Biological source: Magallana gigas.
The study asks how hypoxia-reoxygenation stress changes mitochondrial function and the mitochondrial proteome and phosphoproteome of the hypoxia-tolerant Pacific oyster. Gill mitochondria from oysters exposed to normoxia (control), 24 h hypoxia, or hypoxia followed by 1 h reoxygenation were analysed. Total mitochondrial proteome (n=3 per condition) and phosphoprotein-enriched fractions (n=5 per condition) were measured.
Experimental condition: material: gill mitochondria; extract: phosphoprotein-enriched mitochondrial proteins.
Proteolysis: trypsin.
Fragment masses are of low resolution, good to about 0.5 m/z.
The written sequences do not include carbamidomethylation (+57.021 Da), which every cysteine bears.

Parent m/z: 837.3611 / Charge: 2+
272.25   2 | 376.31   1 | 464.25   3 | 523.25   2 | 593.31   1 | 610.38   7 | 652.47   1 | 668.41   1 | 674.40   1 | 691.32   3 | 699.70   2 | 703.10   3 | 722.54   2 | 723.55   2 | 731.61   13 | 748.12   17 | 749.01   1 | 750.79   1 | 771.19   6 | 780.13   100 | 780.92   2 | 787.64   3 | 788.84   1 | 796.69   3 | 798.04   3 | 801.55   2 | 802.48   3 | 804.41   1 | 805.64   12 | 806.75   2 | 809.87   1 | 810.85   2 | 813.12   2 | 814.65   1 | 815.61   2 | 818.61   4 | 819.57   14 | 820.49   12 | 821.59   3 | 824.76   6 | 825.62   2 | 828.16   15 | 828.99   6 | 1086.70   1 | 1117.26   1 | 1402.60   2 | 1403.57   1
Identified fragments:
ion	m/z
y6	674.40
y12^2	703.10
y14^2 +PG	780.13
b13	1402.60
y13-H2O^2	722.54
y13^2 or y7	731.61
parent-H2O^2	828.16
b13 isotope	1403.57
Ranked matches:
* DPGTCHQM(ox)GGTMIPR	90%
* DPGTCHQMGGTM(ox)IPR	10%
These differ only in where the modification sits.
Mods: oxidation on M8; Chemical formula: C66H108N22O23S3; Precursor mass error: -2.6 ppm; Share of listed intensity explained: 50%; Cleavages seen: 4 of 14; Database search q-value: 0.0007; Precursor neutral mass: 1672.708 Da